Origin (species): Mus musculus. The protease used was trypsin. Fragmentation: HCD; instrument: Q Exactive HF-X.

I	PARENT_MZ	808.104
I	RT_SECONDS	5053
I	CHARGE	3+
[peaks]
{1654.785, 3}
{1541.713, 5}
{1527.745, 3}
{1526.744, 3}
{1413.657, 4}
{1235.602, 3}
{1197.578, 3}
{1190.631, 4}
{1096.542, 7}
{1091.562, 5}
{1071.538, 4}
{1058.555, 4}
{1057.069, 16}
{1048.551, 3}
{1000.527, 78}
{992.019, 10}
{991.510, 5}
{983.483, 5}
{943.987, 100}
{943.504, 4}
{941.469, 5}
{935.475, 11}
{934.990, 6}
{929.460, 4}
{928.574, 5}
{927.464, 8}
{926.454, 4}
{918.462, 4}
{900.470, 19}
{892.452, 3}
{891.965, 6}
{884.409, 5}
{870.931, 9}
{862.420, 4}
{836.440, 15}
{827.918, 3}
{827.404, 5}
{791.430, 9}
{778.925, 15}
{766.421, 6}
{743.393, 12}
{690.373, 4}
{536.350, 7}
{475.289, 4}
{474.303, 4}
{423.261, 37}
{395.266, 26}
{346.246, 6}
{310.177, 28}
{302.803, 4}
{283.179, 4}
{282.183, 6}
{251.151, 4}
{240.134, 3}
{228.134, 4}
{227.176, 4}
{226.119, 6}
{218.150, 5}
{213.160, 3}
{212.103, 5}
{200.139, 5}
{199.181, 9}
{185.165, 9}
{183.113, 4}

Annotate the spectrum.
{"y(2) +AK": 218.15, "y(3) +K": 346.25, "y(4) +Q": 474.30, "y(6) +SE": 690.37, "y(7) +T": 791.43, "y(13)²⁺": 778.93, "y(14)²⁺ +D": 836.44, "y(15)²⁺ +Q": 900.47, "y(16)²⁺ +S": 943.99, "y(17)²⁺ +L": 1000.53, "y(18)²⁺ +I": 1057.07, "b(3) +[Gln->pyro-Glu]-QVV": 310.18, "b(4) +I": 423.26, "b(5) +L": 536.35, "y(2)-H2O": 200.14, "y(15)-NH3²⁺": 891.97, "y(17)-NH3²⁺": 992.02, "y(18)-NH3²⁺": 1048.55, "b(9)-H2O": 935.48, "a(2)": 183.11, "a(3)": 282.18, "a(4)": 395.27, "int(VI-CO)": 185.17, "int(IL-CO)": 199.18, "int(VI)": 213.16, "int(IL)": 227.18}

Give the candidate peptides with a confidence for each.
[Gln->pyro-Glu]-QVVILSQDSFYRVLTSEQKAK
Match probability: 0.99

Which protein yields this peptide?
Uridine-cytidine kinase 2 (Uck2, Q99PM9), residues 55 to 75.